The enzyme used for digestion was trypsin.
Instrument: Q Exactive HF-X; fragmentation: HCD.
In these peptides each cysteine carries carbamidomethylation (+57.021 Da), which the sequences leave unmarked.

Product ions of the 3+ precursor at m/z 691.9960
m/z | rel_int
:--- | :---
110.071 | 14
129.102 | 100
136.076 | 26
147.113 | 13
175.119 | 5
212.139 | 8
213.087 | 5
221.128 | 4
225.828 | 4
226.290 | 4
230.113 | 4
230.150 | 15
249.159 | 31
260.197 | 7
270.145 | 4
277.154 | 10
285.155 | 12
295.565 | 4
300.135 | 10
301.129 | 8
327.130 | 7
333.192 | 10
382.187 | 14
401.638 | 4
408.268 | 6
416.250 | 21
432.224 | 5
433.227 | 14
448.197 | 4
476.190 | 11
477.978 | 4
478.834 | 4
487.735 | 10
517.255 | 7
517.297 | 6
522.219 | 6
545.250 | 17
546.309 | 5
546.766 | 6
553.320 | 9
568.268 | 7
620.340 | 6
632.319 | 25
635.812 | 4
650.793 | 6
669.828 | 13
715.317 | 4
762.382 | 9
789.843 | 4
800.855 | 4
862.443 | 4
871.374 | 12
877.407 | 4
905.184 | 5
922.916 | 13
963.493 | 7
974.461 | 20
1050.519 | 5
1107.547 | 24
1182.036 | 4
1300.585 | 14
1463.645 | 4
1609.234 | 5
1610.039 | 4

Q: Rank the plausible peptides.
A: TKPFHYPNDPDNMTPTAK
P(correct): 99%

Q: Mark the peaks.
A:
- Imm-H, 110.071
- y1-H2O, 129.102
- Imm-Y, 136.076
- y1, 147.113
- b2-H2O, 212.139
- b2, 230.150
- internal PTA, 270.145
- internal PND, 327.130
- internal PFH, 382.187
- y4, 416.250
- internal FHY, 448.197
- y9^2, 487.735
- y5, 517.297
- y10^2, 545.250
- y12^2, 650.793
- y7, 762.382
- y14^2, 800.855
- y8, 877.407
- y16^2, 922.916
- y9, 974.461
- y12, 1300.585
- y13, 1463.645

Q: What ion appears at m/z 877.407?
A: The peak at m/z 877.407 comes from y8, that is, the last 8 residues (DNMTPTAK), charge 1+.

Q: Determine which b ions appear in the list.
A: b2.

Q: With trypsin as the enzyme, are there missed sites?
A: No.